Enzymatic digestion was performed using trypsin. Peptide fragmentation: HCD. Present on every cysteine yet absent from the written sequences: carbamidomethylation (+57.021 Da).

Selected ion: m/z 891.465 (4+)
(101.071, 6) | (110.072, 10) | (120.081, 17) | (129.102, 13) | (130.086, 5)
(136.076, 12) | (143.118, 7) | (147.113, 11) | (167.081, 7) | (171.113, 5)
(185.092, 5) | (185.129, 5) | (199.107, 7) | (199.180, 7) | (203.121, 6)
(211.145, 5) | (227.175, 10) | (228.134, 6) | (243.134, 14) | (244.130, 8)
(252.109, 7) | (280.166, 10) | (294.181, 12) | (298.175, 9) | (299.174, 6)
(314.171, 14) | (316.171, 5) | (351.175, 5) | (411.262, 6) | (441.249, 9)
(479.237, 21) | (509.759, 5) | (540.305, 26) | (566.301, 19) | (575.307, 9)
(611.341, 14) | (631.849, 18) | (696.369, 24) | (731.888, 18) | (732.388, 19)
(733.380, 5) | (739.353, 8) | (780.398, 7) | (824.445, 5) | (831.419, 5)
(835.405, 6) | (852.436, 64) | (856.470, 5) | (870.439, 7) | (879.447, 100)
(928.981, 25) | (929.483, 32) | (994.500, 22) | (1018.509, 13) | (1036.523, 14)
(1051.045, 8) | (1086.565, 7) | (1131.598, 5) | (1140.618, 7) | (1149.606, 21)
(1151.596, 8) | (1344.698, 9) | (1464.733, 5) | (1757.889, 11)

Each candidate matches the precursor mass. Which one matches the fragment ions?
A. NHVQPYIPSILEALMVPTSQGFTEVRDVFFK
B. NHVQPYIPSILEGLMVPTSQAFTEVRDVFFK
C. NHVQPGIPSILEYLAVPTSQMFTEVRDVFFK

Answer: A
Ion matches (b and y): 22 for A, 15 for B and 7 for C.

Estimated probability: 0.99
Matched peaks:
879.45 y15++
852.44 b7+
929.48 y16++ M+1
540.31 int(PSILE)
928.98 y16++
696.37 b12++
994.50 y17++
479.24 b4+
1149.61 b10+
566.30 b10-H2O++
732.39 b13++ M+1
631.85 b11++
731.89 b13++
120.08 imm F
1036.52 b9+
243.13 int(LE)
314.17 int(LEA)
611.34 int(PSILEA)
1018.51 b9-H2O+
129.10 y1-H2O+
294.18 y2+
136.08 imm Y
1757.89 y15+
147.11 y1+
110.07 imm H
280.17 int(IPS-H2O)
227.18 int(IL)
1344.70 y11+
575.31 b10++
298.18 int(IPS)
441.25 y3+
739.35 b6+
1051.05 y18++
167.08 int(PS-H2O)
199.18 int(IL-CO)
252.11 b2+
870.44 y15-H2O++
780.40 y13++
1086.57 y19++
199.11 int(PT)
835.41 b7-NH3+
101.07 imm Q
411.26 int(IPSI)
228.13 int(VQ)
509.76 b9-H2O++
316.17 int(ALM)
185.09 int(PS)
351.18 b3+
1131.60 b10-H2O+
824.45 a7+
211.15 int(IP)
185.13 int(AL)
171.11 int(PT-CO)
130.09 y1-NH3+